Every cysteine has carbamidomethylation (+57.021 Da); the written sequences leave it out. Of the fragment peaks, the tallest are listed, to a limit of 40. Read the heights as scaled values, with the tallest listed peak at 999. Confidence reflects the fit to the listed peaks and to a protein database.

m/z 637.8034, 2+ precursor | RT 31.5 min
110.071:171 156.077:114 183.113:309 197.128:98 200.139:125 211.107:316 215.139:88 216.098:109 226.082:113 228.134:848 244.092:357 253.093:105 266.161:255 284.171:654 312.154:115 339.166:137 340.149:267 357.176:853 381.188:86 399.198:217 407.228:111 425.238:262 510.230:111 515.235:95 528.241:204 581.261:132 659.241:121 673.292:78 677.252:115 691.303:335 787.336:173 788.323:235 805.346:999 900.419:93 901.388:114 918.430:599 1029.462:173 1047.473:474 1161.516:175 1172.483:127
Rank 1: LNEINYEDHK - 99%
Modified residues: none
Elemental formula: C55H83N15O20
Precursor mass error: -1.3 ppm
Matched intensity: 84%
Protein's organism: Homo sapiens
Measured neutral mass: 1273.592 Da
Order not fixed by the main ion series: H9-K10
Fragment annotation:
* 110.07 = immonium H
* 200.14 = a2
* 211.11 = b2-NH3
* 216.10 = internal-NE-CO
* 226.08 = internal-NE-H2O
* 228.13 = b2
* 244.09 = internal-NE
* 253.09 = internal-DH
* 266.16 = y2-H2O
* 284.17 = y2
* 339.17 = b3-H2O
* 340.15 = b3-NH3
* 357.18 = b3
* 381.19 = y3-H2O
* 399.20 = y3
* 510.23 = y4-H2O
* 515.24 = y8-H2O++
* 528.24 = y4
* 581.26 = y9++
* 673.29 = y5-H2O
* 691.30 = y5
* 787.34 = y6-H2O
* 788.32 = y6-NH3
* 805.35 = y6
* 900.42 = y7-H2O
* 918.43 = y7
* 1029.46 = y8-H2O
* 1047.47 = y8
* 1161.52 = y9

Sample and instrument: Organism(s): Homo sapiens. For these spectra the fragmentation method was HCD.